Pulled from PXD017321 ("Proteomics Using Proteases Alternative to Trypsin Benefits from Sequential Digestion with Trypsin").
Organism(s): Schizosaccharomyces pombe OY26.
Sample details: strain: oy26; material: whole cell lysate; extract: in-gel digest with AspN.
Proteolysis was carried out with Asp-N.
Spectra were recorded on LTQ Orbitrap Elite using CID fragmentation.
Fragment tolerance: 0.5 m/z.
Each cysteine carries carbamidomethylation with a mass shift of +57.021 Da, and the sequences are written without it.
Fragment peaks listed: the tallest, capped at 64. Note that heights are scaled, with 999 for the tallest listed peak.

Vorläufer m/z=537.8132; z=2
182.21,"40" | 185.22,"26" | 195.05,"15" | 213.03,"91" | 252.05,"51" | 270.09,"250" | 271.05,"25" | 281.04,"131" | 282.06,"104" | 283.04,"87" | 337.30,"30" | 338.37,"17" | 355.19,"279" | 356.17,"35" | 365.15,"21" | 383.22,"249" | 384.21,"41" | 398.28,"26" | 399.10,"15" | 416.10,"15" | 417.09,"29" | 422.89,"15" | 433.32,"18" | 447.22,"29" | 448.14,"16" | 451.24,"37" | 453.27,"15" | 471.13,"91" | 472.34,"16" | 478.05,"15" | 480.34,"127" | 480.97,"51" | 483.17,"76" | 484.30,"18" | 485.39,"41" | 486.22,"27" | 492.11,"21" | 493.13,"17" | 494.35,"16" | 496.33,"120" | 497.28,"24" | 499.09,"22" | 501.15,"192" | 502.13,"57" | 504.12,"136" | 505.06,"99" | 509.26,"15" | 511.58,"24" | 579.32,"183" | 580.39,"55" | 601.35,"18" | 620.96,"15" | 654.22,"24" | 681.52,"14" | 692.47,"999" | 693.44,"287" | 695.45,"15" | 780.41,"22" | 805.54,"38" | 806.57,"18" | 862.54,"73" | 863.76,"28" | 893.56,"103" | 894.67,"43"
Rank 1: DPGIIKVGLY (secure, 99%)
Precursor mass error: -0.2 ppm
Explained intensity: 66%
Backbone bonds with an ion: 8 of 9
Protein: Alcohol dehydrogenase 4 (adh4, Q09669)
Taxon: Schizosaccharomyces pombe
Precursor neutral mass: 1073.612 Da
Peak assignments: 182.21 = y1, 185.22 = a2, 213.03 = b2, 252.05 = b3-H2O, 270.09 = b3, 355.19 = a4, 365.15 = b4-H2O, 383.22 = b4, 384.21 = b4 13C, 451.24 = y4, 480.34 = y9(2+), 496.33 = b5, 497.28 = b5 13C, 579.32 = y5, 580.39 = y5 13C, 692.47 = y6, 693.44 = y6 13C, 780.41 = b8, 805.54 = y7, 806.57 = y7 13C, 862.54 = y8, 893.56 = b9, 894.67 = b9 13C